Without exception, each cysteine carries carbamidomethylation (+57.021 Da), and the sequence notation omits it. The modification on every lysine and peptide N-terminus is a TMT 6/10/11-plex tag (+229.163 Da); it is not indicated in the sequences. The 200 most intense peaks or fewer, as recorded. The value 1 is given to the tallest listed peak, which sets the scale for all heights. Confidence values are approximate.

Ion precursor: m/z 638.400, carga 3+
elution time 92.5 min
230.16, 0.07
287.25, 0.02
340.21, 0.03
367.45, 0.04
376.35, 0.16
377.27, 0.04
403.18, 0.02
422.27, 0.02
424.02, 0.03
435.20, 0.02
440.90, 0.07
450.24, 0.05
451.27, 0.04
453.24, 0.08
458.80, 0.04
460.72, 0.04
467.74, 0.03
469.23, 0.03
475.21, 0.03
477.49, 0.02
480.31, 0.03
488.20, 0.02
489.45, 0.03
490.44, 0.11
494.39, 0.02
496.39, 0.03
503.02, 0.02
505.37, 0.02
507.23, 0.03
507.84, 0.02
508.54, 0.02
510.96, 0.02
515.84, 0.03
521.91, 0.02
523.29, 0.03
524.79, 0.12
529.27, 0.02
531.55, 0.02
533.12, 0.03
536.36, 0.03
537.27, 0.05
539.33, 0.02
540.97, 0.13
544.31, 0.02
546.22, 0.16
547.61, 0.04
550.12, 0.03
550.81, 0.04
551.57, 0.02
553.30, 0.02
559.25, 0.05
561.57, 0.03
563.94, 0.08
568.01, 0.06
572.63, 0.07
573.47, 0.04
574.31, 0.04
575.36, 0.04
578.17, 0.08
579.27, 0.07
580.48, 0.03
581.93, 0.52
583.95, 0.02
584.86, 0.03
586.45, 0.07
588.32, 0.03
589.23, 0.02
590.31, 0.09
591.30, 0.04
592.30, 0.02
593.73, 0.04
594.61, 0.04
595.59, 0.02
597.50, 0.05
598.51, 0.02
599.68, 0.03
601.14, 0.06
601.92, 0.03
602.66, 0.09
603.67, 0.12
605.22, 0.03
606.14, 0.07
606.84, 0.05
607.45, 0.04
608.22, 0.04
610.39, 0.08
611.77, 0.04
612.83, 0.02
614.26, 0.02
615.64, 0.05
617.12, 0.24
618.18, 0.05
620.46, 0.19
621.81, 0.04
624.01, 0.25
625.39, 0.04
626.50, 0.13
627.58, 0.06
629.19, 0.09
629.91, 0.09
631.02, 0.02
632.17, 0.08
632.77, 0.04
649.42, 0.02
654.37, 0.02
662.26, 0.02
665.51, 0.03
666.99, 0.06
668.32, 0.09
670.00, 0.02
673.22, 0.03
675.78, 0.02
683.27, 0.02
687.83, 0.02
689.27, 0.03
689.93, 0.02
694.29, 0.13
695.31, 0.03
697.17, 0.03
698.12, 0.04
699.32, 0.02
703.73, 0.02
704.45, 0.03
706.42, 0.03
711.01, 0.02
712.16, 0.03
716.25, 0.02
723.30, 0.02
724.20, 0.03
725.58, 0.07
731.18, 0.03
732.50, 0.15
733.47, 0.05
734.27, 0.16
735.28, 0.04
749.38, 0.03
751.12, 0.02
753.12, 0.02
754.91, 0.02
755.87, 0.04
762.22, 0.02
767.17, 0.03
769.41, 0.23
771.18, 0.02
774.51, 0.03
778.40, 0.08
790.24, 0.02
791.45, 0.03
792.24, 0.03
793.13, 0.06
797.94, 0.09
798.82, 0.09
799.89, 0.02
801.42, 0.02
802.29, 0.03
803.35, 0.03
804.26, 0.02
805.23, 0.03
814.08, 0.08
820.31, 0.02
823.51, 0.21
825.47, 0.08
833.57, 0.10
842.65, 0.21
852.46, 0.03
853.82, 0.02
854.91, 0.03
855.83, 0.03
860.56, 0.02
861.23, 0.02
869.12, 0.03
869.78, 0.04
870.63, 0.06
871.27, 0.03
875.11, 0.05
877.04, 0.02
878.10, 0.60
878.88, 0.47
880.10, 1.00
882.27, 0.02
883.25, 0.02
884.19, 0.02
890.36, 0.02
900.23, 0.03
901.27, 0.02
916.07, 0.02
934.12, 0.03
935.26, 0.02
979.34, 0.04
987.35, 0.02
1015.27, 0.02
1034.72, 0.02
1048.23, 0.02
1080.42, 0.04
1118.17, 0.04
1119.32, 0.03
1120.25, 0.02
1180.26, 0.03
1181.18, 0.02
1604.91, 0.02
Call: GYGAGVVTVFKK [very high]
PTMs: only the fixed ones
Elemental formula: C82[13C]12H152N17[15N]3O21
Theoretical neutral mass: 1912.1755 Da
Matched intensity: 12%
Cleavages seen: 7 of 11
Order not fixed by the main ion series: G3-A4, G5-V6, V9-K11
Ion assignments: 287.25 = b1; 376.35 = y1; 377.27 = y1 iso1; 450.24 = b2; 490.44 = y4^2+; 540.97 = y5^2+; 578.17 = b4; 590.31 = y6^2+; 668.32 = y8^2+; 732.50 = y10^2+; 734.27 = b6; 735.28 = b6 iso1; 769.41 = b11^2+; 833.57 = b7

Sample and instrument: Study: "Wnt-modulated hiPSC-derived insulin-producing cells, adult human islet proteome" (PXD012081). Source species: Homo sapiens. Sample details: run type: fraction series; material: hiPSC-derived pancreatic endocrine cells and adult pancreatic islets (mixed in TMT pool); extract: basic pH reversed-phase peptide fraction. Enzyme: trypsin. Fragmentation: CID; instrument: Orbitrap Fusion. Fragments were measured at unit resolution, so match them within 0.5 m/z.